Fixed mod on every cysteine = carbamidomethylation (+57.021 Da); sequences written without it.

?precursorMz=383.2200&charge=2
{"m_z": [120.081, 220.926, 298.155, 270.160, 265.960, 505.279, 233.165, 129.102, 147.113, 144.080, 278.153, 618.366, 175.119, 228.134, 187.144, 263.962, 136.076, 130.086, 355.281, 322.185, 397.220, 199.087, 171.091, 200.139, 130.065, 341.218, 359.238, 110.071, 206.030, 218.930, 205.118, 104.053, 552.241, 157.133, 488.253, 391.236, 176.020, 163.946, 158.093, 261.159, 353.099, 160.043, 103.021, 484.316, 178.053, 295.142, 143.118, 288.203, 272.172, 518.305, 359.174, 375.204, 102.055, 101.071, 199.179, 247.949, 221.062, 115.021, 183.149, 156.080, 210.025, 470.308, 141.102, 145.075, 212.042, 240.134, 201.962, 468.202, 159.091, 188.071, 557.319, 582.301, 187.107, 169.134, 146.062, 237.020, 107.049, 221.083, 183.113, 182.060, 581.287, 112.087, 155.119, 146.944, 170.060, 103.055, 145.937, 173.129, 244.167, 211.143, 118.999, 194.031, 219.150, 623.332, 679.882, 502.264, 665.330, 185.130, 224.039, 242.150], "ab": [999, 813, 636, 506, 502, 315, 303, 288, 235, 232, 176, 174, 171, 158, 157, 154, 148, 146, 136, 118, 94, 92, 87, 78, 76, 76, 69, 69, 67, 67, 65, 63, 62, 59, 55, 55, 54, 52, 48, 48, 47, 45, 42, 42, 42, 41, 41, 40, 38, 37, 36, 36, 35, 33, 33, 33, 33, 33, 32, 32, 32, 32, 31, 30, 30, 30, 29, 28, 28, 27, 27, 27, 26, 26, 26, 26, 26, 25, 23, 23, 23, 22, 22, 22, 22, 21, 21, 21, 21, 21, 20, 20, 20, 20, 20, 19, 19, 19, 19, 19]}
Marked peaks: y1 +K = 147.113 | y6 = 618.366 | b2 +FI = 261.159 | b4 +MI = 505.279 | y1-H2O = 129.102 | y1-NH3 = 130.086 | y2-NH3 = 187.107 | y5-NH3 = 488.253 | a2 = 233.165 | internal IGG = 228.134 | internal MIGG = 359.174 | Imm-M = 104.053 | Imm-F = 120.081
Proposed peptides:
  FIMIGGK	75%
  something else	25%
Neutral mass: 764.425 Da

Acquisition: Digest: trypsin. Fragments with a clear isotope pattern were recalculated as singly charged ions.